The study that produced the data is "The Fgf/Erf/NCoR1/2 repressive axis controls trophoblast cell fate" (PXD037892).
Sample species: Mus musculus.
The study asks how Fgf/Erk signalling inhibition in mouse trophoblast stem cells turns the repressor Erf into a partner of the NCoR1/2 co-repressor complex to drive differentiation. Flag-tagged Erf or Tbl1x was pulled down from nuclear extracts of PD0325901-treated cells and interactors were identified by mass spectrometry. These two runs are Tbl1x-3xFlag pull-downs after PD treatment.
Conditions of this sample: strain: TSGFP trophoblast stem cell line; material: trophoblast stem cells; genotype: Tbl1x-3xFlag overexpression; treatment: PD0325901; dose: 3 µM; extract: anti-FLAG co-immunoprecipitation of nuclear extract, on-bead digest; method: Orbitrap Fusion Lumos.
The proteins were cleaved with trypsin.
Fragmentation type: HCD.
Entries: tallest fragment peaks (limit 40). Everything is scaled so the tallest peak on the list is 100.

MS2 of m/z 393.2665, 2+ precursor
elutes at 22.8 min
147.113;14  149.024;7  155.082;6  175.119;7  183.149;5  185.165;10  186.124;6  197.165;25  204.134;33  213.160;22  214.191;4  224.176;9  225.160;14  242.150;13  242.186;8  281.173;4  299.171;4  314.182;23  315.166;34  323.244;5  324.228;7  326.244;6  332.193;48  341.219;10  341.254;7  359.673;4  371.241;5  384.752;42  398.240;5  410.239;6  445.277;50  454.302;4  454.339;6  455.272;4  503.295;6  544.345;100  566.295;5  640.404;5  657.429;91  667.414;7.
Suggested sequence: KLVIQGK (0.99)
PTMs: none
Chemical formula: C36H68N10O9
Calculated mass: 784.5171 Da
Error: +1.7 ppm
Bonds covered: 6 of 6
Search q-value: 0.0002
Precursor neutral mass: 784.518 Da
Assigned peaks:
147.113: y1+
185.165: int(LV-CO)
186.124: y2-H2O+
204.134: y2+
213.160: int(LV)
214.191: a2+
224.176: b2-H2O+
225.160: b2-NH3+
242.150: int(IQ)
242.186: b2+
299.171: int(IQG)
314.182: y3-H2O+
315.166: y3-NH3+
323.244: b3-H2O+
324.228: b3-NH3+
326.244: int(LVI)
332.193: y3+
341.219: int(VIQ)
341.254: b3+
384.752: p-NH3++
398.240: int(VIQG)
445.277: y4+
454.302: int(LVIQ)
454.339: b4+
544.345: y5+
640.404: y6-NH3+
657.429: y6+